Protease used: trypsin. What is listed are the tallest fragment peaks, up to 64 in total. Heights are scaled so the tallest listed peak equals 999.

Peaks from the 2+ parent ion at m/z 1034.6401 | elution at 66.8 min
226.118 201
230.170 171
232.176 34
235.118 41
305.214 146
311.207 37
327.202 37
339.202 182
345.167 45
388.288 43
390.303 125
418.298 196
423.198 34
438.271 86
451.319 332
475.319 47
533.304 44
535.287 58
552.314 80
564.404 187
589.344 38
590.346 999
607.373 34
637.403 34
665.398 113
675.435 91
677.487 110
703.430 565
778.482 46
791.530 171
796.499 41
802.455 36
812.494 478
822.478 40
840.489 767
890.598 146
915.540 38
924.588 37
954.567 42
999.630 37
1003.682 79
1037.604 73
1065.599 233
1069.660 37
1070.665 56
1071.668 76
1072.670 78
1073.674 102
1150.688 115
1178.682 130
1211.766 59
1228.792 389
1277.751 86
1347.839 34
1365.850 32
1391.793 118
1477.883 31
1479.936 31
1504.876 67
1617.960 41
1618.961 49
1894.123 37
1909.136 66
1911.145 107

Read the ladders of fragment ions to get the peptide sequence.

The neutral mass of the precursor (m/z 1034.6401, 2+) is 2067.266 Da.

y ions: C-terminus first, starting mass water plus a proton (19.018):
y1 451.319: +432.301 = K(+304.21)
y2 564.404: +113.085 = L/I
y3 677.487: +113.083 = L/I
y4 791.530: +114.043 = N
y5 890.598: +99.068 = V
y6 1003.682: +113.084 = L/I
y8 1228.792: +225.110 = a gap that fits P + Q (order open)
y9 1365.850: +137.058 = H
Mass difference, last y ion to MH+: 702.42 = an unread stretch

b fragments, read from the N-terminus, starting with one proton (1.007):
b1 418.298: +417.291 = L/I with the terminal +304.21
b2 475.319: +57.021 = G
b3 590.346: +115.027 = D
b4 703.430: +113.084 = L/I
b5 840.489: +137.059 = H
b7 1065.599: +225.110 = a gap that fits P + Q (order open)
b8 1178.682: +113.083 = L/I
b9 1277.751: +99.069 = V
b10 1391.793: +114.042 = N
b11 1504.876: +113.083 = L/I
b12 1617.960: +113.084 = L/I
Last b -> MH+ - H2O (whole peptide): 432.30 = K(+304.21)

What the steps support is [TMTpro]-LGDLH[gap 225.110]LVNLLK[TMTpro]; they leave the rest open. Read L as L or I.

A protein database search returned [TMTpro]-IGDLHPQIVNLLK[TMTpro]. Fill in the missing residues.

225.110 Da is PQ, whose residues add up to 225.111.
Its calculated mass is 2067.270 Da, and the precursor gives 2067.266.

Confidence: 0.99
Peak identities: [(451.319, "y1"), (564.404, "y2"), (677.487, "y3"), (791.530, "y4"), (890.598, "y5"), (1003.682, "y6"), (1228.792, "y8"), (1365.850, "y9"), (418.298, "b1"), (475.319, "b2"), (590.346, "b3"), (703.430, "b4"), (840.489, "b5"), (1065.599, "b7"), (533.304, "b7(2+)"), (1178.682, "b8"), (1277.751, "b9"), (1391.793, "b10"), (1504.876, "b11"), (1617.960, "b12"), (1211.766, "y8-NH3"), (822.478, "b5-H2O"), (390.303, "a1"), (675.435, "a4"), (812.494, "a5"), (1037.604, "a7"), (1150.688, "a8"), (226.118, "internal PQ"), (235.118, "internal HP"), (327.202, "internal IVN"), (339.202, "internal PQI"), (423.198, "internal GDLH"), (438.271, "internal PQIV"), (552.314, "internal PQIVN"), (665.398, "internal PQIVNL"), (305.214, "whole tag"), (1618.961, "b12 isotope")]